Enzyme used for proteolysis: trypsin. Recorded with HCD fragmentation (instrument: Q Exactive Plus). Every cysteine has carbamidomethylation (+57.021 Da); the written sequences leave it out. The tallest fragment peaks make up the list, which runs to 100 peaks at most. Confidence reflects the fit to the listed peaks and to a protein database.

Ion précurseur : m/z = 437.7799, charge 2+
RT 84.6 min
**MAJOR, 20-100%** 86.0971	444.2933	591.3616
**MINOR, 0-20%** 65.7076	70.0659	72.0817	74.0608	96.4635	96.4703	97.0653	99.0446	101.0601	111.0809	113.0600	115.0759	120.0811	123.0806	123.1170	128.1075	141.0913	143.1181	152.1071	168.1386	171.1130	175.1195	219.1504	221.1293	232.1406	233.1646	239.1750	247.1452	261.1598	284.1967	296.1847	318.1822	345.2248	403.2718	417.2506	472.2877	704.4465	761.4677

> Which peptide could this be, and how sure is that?
LGLFVLGR (confidence 0.99)

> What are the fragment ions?
72.0817 is imm V, 86.0971 is imm L/I, 120.0811 is imm F, 143.1181 is a(2), 171.1130 is b(2), 175.1195 is y(1), 219.1504 is internal FV-CO, 232.1406 is y(2), 233.1646 is internal LF-CO, 247.1452 is internal FV, 261.1598 is internal LF, 284.1967 is b(3), 296.1847 is y(5)++, 318.1822 is internal GLF, 345.2248 is y(3), 417.2506 is internal GLFV, 444.2933 is y(4), 591.3616 is y(5), 704.4465 is y(6), 761.4677 is y(7)

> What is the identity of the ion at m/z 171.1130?
Peak at m/z 171.1130, assigned b(2): the first 2 residues (LG), charge 1+.

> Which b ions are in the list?
b2 and b3.

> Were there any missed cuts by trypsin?
No, none.

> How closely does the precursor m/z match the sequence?
Compared with the calculated m/z (437.7791), the error amounts to +1.9 ppm.